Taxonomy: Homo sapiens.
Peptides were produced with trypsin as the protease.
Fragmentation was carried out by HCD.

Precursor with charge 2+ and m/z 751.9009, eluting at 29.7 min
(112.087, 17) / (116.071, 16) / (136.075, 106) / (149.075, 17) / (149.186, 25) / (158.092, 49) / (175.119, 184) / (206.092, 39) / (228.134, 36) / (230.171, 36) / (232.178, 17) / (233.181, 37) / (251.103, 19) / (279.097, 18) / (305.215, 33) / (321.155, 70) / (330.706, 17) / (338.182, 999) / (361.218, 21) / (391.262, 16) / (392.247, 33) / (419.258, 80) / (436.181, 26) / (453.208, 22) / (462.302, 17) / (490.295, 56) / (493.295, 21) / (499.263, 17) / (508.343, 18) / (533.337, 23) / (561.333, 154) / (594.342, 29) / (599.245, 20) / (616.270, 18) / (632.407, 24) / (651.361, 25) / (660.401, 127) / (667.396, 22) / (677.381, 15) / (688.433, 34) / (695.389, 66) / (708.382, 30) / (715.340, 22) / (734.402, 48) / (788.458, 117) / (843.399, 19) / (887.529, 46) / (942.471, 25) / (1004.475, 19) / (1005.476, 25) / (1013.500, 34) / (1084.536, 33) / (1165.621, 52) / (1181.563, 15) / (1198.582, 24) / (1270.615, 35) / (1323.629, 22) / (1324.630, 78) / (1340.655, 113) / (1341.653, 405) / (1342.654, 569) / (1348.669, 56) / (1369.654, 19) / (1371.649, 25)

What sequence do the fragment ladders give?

The uncharged mass of the precursor at m/z 751.9009 (2+) is 1501.787 Da.

The y ladder begins at 19.018 (water plus a proton) and is read from the C-terminus:
y1 175.119: +156.101 = R
y2 338.182: +163.063 = Y
y3 453.208: +115.026 = D
y4 616.270: +163.062 = Y
y5 715.340: +99.070 = V
y6 843.399: +128.059 = Q
y7 942.471: +99.072 = V
y8 1013.500: +71.029 = A
y9 1084.536: +71.036 = A
From the last y ion up to MH+: 418.26 = N with the terminal +304.21

b ions in order from the N-terminus, measured from a proton (1.007):
b1 419.258: +418.251 = N with the terminal +304.21
b2 490.295: +71.037 = A
b3 561.333: +71.038 = A
b4 660.401: +99.068 = V
b5 788.458: +128.057 = Q
b6 887.529: +99.071 = V
b8 1165.621: +278.092 = a gap, perhaps D + Y, or F + M, or M + M(+15.99)
From the final b ion to the whole peptide (MH+ minus water): 319.16 = a gap, perhaps R + Y

For the matched peptide, [TMTpro]-NAAVQVYDYR, the calculated mass is 1501.785 Da.

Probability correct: 0.99
What each peak is: 112.087: imm R-NH3 | 136.075: imm Y | 158.092: y(1)-NH3 | 175.119: y(1) | 228.134: int VQ | 251.103: int YD-CO | 279.097: int YD | 305.215: intact tag | 321.155: y(2)-NH3 | 338.182: y(2) | 391.262: a(1) | 419.258: b(1) | 436.181: y(3)-NH3 | 453.208: y(3) | 462.302: a(2) | 490.295: b(2) | 533.337: a(3) | 561.333: b(3) | 599.245: y(4)-NH3 | 616.270: y(4) | 632.407: a(4) | 660.401: b(4) | 715.340: y(5) | 788.458: b(5) | 843.399: y(6) | 887.529: b(6) | 942.471: y(7) | 1013.500: y(8) | 1084.536: y(9) | 1165.621: b(8)